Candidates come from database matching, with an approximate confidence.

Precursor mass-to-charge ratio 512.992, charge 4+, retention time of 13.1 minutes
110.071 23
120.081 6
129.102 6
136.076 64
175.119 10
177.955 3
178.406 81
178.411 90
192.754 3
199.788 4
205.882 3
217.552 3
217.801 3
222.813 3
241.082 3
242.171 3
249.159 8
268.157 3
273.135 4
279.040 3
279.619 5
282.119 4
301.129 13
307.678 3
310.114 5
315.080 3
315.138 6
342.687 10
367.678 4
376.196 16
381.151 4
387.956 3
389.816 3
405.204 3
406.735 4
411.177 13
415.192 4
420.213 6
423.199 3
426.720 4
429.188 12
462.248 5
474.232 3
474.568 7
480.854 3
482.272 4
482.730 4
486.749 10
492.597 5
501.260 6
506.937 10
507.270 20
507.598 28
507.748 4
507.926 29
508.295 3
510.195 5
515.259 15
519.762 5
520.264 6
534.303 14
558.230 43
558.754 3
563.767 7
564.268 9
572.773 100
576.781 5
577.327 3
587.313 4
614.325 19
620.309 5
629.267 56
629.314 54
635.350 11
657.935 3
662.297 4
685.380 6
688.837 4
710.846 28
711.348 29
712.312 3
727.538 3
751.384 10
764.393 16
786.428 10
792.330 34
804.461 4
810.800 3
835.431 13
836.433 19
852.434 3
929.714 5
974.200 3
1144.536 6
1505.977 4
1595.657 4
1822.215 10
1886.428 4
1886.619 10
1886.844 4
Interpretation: HYQEAYLN(+0.98)GHAETPVYR
Assignment confidence: firm
Modifications: deamidation on N8
Elemental formula: C92H129N25O29
Calculated monoisotopic mass: 2047.9388 Da
Share of listed intensity explained: 51%
Bonds covered: 13 of 16
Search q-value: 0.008
Species: Homo sapiens
Observed mass: 2047.939 Da
Fragment ions: y10++ = 572.773 | imm(Y) = 136.076 | b5 = 629.267 | y11++ = 629.314 | b4 = 558.230 | b6 = 792.330 | y12++ isotope = 711.348 | y12++ = 710.846 | imm(H) = 110.071 | y6 = 764.393 | y9++ = 515.259 | y4 = 534.303 | y7 = 835.431 | b3-H2O = 411.177 | b2 = 301.129 | b3 = 429.188 | y5 = 635.350 | y1 = 175.119 | y8++ = 486.749 | y10-H2O++ isotope = 564.268 | y10-H2O++ = 563.767 | y10 = 1144.536 | b5++ = 315.138 | b4++ = 279.619 | int. N(+0.98)GH = 310.114 | y11-H2O++ = 620.309 | int. N(+0.98)GHA = 381.151 | a2 = 273.135 | y12+++ = 474.232 | int. LN(+0.98)GH = 423.199

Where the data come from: Taxon: Homo sapiens. Sample details: strain: U2OS; material: cells; genotype: DMXL1-mNeonGreen tagged; extract: anti-mNeonGreen immunoprecipitate, DSSO cross-linked peptides. Peptides were produced with trypsin as the protease. The instrument was Orbitrap Fusion Lumos, and the fragmentation method was HCD.